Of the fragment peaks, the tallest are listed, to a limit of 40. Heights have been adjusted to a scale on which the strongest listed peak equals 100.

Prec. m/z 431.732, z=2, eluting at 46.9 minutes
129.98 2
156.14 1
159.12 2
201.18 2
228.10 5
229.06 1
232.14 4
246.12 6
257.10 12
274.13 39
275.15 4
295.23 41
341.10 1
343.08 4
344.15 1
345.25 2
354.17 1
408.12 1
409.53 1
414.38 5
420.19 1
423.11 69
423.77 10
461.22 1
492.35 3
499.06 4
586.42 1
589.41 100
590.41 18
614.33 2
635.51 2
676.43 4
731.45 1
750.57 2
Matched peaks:
* 232.14 = y2 +GR
* 345.25 = y3 +I
* 492.35 = y4 +F
* 589.41 = y5 +P
* 295.23 = y5++
* 676.43 = y6 +S
* 274.13 = b2 +WS
* 257.10 = b2-NH3
* 246.12 = a2
* 343.08 = a3
* 423.11 = precursor-H2O++
* 590.41 = y5 M+1
Peptide: WSPFIGR
Est. probability: 0.99
Calculated monoisotopic mass: 861.4497 Da; Backbone bonds with an ion: 5 of 6; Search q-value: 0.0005; Observed mass: 861.449 Da; Residues whose order the peaks leave open: G6-R7

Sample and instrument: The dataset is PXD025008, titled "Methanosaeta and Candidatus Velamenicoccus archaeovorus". Conditions of this sample: run type: fraction series; organism: Methanosaeta and Candidatus Velamenicoccus archaeovorus (enrichment culture); material: cells; medium: methanogenic medium with limonene as carbon source; extract: 10 000 S pellet (10kS cells); fraction: gel slice 10. Proteolysis: trypsin. Precursors were fragmented using CID; instrument: LTQ Orbitrap Velos. Fragment masses are of low resolution, good to about 0.5 m/z.